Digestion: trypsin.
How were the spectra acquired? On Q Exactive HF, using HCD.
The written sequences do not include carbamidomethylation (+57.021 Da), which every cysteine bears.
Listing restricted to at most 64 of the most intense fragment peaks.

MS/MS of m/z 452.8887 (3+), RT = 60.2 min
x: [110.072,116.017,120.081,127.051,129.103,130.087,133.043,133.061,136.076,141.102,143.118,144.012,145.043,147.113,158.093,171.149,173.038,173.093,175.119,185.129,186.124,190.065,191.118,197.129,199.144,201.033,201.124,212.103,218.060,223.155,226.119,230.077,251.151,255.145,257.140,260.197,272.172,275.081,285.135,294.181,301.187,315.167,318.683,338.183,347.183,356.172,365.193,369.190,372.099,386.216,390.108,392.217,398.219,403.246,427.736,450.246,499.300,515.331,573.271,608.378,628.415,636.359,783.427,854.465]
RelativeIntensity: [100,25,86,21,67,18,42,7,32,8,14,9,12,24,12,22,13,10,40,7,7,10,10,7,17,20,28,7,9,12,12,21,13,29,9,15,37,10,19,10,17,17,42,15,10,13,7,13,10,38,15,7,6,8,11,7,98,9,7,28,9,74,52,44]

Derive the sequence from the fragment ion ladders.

With m/z 452.8887 and charge 3+, the precursor has a neutral mass of 1355.644 Da.

y-ion ladder, read starting at the C-terminus, from H2O plus a proton (19.018):
y1 175.119: +156.101 = R
y2 272.172: +97.053 = P
y3 386.216: +114.044 = N
y4 499.300: +113.084 = L/I
y5 636.359: +137.059 = H
y6 783.427: +147.068 = F
y7 854.465: +71.038 = A
Last y -> MH+ (whole peptide): 502.19 = a stretch that the mass alone does not identify

b series from the N-terminal end, starting value H+ (1.007):
b2 218.060: +217.053 = possibly C(+57.02) + G (order not shown)
b3 275.081: +57.021 = G
b4 390.108: +115.027 = D

b 390.108 plus y 854.465 differs from the neutral mass plus two protons by 113.09 = L/I

Result: (217.053 Da)GDLAFHLNPR, incomplete where a mass is shown. Leu and Ile weigh the same, so both are written L.

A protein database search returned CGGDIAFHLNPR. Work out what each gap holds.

Gap 217.053 -> C[Carbamidomethyl]G (217.052)
Calculated mass 1355.640 Da; observed 1355.644 Da.

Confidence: 99%
Annotation: 110.072 (imm H); 120.081 (imm F); 133.043 (a1); 158.093 (y1-17); 175.119 (y1); 185.129 (internal-IA); 190.065 (a2); 212.103 (internal-NP); 218.060 (b2); 223.155 (internal-HL-28); 230.077 (internal-GGD); 251.151 (internal-HL); 255.145 (y2-17); 257.140 (internal-FH-28); 272.172 (y2); 275.081 (b3); 285.135 (internal-FH); 318.683 (y5^2); 356.172 (internal-AFH); 365.193 (internal-HLN); 369.190 (y3-17); 372.099 (b4-18); 386.216 (y3); 390.108 (b4); 392.217 (y6^2); 398.219 (internal-FHL); 427.736 (y7^2); 499.300 (y4); 636.359 (y5); 783.427 (y6); 854.465 (y7)